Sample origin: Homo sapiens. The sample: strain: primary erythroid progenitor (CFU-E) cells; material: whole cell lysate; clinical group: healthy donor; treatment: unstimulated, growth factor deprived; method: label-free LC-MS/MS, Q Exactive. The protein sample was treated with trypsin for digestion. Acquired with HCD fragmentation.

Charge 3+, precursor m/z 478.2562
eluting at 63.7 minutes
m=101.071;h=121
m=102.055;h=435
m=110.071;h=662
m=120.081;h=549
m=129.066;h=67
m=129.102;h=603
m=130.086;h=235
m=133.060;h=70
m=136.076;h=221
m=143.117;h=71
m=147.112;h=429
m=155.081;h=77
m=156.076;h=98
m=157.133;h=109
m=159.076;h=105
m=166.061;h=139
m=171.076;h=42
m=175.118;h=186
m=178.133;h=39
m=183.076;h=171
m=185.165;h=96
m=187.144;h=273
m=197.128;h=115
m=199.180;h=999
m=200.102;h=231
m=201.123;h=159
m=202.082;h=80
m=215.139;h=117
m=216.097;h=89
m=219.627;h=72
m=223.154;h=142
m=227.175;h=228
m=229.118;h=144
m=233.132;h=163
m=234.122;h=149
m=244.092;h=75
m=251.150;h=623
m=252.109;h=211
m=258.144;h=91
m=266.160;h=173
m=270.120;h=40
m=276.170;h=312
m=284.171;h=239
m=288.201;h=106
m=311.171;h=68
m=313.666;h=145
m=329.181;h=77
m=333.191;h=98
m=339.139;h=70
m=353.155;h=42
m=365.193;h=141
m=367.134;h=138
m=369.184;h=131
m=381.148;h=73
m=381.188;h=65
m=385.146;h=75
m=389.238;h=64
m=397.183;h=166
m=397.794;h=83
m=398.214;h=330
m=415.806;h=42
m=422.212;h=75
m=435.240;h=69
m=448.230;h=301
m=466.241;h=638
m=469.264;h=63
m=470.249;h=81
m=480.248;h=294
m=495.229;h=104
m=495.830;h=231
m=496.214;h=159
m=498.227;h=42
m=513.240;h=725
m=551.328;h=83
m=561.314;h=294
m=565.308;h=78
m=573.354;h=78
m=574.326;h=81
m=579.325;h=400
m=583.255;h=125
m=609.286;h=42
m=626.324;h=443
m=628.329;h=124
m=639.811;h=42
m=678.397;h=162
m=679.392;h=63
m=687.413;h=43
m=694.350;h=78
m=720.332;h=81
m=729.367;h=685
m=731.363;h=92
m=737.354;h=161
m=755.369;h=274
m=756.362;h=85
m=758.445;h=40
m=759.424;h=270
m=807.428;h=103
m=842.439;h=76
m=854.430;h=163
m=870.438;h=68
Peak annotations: y1 +K = 147.112, y2 +H = 284.171, y3 +N = 398.214, y4 +N[Deamidated] = 513.240, y5 +I = 626.324, y5^2 = 313.666, y6 +E = 755.369, y7 +V = 854.430, b2 +LH = 251.150, b3 +N = 365.193, b4 +T = 466.241, b5 +I = 579.325, b6 +V = 678.397, b7 +E = 807.428, y1-H2O = 129.102, y1-NH3 = 130.086, y2-H2O = 266.160, y3-NH3 = 381.188, y4-H2O = 495.229, y4-NH3 = 496.214, y6-H2O = 737.354, y6-H2O^2 = 369.184, b4-H2O = 448.230, b5-H2O = 561.314, a2 = 223.154, a5 = 551.328, internal NTI-H2O = 311.171, internal NTI = 329.181, internal HNT = 353.155, internal N[Deamidated]NH = 367.134, immonium E = 102.055, immonium H = 110.071
Proposed sequence: LHNTIVEIN[Deamidated]NHK
Reliability: fairly confident
Mass error: -0.2 ppm
Bond coverage: 10 of 11
Protein match: Structural maintenance of chromosomes protein 4 (SMC4, Q9NTJ3)
Taxon: Homo sapiens
Precursor neutral mass: 1431.747 Da
Order not fixed by the main ion series: L1-H2